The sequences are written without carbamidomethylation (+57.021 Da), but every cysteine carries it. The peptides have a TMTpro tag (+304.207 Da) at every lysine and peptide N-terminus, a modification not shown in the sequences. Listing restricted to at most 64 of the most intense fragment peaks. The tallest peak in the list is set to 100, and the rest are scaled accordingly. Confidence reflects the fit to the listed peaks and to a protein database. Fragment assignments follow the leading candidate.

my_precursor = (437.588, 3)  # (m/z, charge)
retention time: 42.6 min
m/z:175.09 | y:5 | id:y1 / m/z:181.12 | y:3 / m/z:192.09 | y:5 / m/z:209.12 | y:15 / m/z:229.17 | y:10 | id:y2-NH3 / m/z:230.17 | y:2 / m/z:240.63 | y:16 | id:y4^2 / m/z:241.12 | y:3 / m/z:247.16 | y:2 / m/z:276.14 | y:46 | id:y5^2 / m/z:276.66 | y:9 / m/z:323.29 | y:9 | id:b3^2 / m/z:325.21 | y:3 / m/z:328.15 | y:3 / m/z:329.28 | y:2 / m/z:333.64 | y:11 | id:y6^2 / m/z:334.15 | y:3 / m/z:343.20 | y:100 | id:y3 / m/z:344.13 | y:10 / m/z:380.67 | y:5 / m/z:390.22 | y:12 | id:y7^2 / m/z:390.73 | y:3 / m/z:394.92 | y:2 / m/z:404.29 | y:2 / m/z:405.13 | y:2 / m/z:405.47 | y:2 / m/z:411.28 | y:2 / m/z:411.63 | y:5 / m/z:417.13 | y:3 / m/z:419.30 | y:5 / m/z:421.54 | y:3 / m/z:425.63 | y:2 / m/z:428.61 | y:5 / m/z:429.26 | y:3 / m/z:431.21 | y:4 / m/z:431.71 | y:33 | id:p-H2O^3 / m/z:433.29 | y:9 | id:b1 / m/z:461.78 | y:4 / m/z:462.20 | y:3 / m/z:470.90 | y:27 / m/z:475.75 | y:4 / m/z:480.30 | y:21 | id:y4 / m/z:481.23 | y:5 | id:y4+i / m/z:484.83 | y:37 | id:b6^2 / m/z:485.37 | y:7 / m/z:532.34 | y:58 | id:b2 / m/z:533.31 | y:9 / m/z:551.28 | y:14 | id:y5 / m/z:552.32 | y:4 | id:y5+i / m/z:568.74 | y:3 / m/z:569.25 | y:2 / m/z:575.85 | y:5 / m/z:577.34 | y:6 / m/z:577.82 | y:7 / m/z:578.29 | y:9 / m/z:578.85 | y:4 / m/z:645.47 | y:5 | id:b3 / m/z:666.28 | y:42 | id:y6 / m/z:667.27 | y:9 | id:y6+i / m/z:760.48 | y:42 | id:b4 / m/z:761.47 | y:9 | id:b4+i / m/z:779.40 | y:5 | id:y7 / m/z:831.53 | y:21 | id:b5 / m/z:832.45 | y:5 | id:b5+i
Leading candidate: QVLDAHPAR - 99%
Modifications: only the fixed ones; Elemental formula: C51[13C]7H96N16[15N]2O16; Calculated monoisotopic mass: 1309.7427 Da; Explained intensity: 72%; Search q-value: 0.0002; Measured neutral mass: 1309.742 Da; Residues whose order the peaks leave open: P7-A8

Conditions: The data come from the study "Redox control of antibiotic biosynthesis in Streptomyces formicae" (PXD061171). Sample source (organism): Streptomyces formicae. Sample details: material: whole-cell biomass; medium: SFM agar; time: 5 days growth. The sample was digested using trypsin. The measurements used Orbitrap Eclipse as the mass spectrometer and CID for fragmentation. Low-resolution MS/MS; allow 0.5 m/z on fragment masses.